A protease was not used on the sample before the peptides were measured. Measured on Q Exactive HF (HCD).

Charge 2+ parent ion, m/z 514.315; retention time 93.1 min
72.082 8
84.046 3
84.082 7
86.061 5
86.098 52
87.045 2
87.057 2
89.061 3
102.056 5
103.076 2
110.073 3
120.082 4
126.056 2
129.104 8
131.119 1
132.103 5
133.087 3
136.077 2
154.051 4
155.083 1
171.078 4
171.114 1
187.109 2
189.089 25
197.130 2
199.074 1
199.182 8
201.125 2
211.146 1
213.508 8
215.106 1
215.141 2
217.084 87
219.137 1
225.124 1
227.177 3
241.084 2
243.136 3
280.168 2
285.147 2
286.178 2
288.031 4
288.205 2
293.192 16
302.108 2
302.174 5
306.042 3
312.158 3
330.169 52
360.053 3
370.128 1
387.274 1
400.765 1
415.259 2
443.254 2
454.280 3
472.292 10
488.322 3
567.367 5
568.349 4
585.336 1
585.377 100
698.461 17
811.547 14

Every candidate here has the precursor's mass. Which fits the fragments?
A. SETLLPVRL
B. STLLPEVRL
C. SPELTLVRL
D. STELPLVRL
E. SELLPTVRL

E = SELLPTVRL. Matched b and y ion counts: 5 for A, 6 for B, 3 for C, 4 for D and 11 for E.

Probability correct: 0.99
Annotated peaks:
132.103,y1
288.205,y2
387.274,y3
488.322,y4
585.377,y5
293.192,y5^2
698.461,y6
811.547,y7
217.084,b2
330.169,b3
443.254,b4
567.367,y5-H2O
568.349,y5-NH3
199.074,b2-H2O
312.158,b3-H2O
189.089,a2
302.174,a3
415.259,a4
199.182,internal LL-CO
201.125,internal TV
211.146,internal LP
215.141,internal EL-CO
225.124,internal EL-H2O
227.177,internal LL
243.136,internal EL
454.280,internal PTVR
72.082,imm V
84.046,imm E-H2O
86.098,imm L/I
102.056,imm E